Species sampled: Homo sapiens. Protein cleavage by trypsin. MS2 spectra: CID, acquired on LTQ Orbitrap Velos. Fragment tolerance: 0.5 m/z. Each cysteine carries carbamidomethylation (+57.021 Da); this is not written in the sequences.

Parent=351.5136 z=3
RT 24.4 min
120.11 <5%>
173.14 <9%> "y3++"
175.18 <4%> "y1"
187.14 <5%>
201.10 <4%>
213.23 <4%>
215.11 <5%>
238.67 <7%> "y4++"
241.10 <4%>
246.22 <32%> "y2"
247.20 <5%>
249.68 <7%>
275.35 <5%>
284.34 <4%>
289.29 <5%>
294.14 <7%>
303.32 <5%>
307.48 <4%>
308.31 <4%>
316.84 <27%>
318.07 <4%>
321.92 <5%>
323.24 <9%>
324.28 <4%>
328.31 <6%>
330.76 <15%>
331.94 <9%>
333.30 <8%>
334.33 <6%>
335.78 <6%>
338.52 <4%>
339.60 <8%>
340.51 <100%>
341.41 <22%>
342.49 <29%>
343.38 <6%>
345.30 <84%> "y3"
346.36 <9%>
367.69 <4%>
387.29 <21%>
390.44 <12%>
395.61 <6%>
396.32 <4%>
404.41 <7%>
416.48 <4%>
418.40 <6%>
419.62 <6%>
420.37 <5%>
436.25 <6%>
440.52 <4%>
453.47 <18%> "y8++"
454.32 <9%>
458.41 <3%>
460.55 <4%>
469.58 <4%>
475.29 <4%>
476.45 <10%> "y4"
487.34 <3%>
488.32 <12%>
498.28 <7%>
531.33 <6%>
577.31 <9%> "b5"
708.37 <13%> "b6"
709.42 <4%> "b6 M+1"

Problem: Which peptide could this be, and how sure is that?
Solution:
#1 FDKDAMVAR 0.99

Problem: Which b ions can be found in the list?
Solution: b5 and b6.

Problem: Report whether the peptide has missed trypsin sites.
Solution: n = 1; after K3.

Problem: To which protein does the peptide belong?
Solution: Transaldolase (TALDO1, P37837), residues 113 to 121.